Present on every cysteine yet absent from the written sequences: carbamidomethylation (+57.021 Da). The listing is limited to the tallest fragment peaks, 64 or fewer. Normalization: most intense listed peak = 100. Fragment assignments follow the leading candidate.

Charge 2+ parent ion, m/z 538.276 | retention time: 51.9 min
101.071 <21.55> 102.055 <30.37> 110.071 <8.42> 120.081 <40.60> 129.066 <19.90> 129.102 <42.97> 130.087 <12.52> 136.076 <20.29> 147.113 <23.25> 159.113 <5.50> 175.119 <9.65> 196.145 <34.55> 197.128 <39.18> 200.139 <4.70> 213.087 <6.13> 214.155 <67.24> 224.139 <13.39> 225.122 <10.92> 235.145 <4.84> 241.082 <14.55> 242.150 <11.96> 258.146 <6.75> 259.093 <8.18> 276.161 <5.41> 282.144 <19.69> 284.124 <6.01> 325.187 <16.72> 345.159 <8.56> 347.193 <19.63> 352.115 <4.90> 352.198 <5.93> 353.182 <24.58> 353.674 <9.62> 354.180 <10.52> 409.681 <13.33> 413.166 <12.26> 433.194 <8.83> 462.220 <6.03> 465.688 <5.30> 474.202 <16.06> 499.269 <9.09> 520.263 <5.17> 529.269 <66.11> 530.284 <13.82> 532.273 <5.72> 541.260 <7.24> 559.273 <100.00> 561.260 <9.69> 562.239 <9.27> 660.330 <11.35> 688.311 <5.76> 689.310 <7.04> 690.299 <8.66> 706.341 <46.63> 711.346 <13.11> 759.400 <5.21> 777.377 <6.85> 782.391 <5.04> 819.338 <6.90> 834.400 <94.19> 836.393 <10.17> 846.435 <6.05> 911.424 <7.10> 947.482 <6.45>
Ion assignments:
147.11  y1
347.19  y3
462.22  y4
559.27  y5
706.34  y6
353.67  y6++
777.38  y7
834.40  y8
947.48  y9
242.15  b2
129.10  y1-H2O
130.09  y1-NH3
258.15  y2-H2O
541.26  y5-H2O
689.31  y6-NH3
345.16  y6-NH3++
224.14  b2-H2O
225.12  b2-NH3
282.14  b3-NH3
352.20  b4-H2O
353.18  b4-NH3
499.27  b5-H2O
711.35  b7-H2O
782.39  b8-H2O
911.42  b9-H2O
101.07  a1
214.16  a2
529.27  precursor-H2O++
129.07  internal-GA
213.09  internal-PD
284.12  internal-PDA
413.17  internal-PDAE
102.06  Imm-E
120.08  Imm-F
Putative peptide: QIGAFPDAEK (0.99)
PTMs: none; Molecular formula: C48H74N12O16; Intensity explained: 71%; Backbone bonds with an ion: 8 of 9; Precursor neutral mass: 1074.537 Da

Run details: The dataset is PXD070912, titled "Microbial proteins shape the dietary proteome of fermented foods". The sample: material: tempeh; extract: SDS lysate, S-Trap tryptic peptides. The protease here was trypsin. The instrument was Orbitrap Exploris 480, and the fragmentation method was HCD.